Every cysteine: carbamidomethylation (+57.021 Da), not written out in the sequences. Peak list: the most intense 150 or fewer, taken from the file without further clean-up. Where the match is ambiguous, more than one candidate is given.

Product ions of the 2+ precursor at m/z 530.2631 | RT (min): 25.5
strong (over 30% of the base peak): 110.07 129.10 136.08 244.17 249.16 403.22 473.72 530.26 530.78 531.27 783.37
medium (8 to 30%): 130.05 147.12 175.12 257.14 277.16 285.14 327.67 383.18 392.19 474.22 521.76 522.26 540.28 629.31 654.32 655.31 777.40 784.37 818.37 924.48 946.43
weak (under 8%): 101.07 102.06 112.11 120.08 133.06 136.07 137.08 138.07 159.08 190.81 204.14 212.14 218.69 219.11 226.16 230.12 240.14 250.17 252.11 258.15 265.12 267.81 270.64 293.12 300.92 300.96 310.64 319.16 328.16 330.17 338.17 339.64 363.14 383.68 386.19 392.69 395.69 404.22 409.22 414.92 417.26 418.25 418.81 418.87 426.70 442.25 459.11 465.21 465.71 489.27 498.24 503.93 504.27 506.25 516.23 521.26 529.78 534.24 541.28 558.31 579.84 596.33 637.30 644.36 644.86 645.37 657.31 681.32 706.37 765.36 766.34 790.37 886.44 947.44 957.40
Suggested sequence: LYENHPMR (0.99)
PTMs: none
Calculated mass: 1058.4967 Da
Matched intensity: 50%
Bond coverage: 6 of 7
Observed mass: 1058.512 Da
Stretches of unproven order: P6-M7
Fragment matches: 102.06 is Imm-E, 110.07 is Imm-H, 136.08 is Imm-Y, 137.08 is Imm-Y iso1, 175.12 is y1, 249.16 is a2, 250.17 is a2 iso1, 252.11 is internal NH, 265.12 is internal YE-CO, 270.64 is y4^2, 277.16 is b2, 293.12 is internal YE, 327.67 is y5^2, 383.18 is y6-H2O^2, 383.68 is y6-NH3^2, 386.19 is y3-NH3, 392.19 is y6^2, 403.22 is y3, 404.22 is y3 iso1, 473.72 is y7^2, 474.22 is y7^2 iso1, 521.26 is p-H2O^2, 540.28 is y4, 541.28 is y4 iso1, 629.31 is a5, 637.30 is y5-NH3, 654.32 is y5, 657.31 is b5, 765.36 is y6-H2O, 766.34 is y6-NH3, 783.37 is y6, 784.37 is y6 iso1, 946.43 is y7, 947.44 is y7 iso1

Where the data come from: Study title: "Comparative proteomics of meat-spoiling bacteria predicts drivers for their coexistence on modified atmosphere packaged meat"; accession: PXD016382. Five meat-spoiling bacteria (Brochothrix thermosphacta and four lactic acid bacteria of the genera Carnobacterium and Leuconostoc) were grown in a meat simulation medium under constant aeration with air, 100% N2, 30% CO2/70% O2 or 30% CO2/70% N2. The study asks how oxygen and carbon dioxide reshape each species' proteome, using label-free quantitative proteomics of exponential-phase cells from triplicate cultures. Recorded for this sample: material: bacterial cells; medium: meat simulation medium; time: exponential growth phase. enzyme=trypsin. Setup: Q Exactive HF-X, HCD.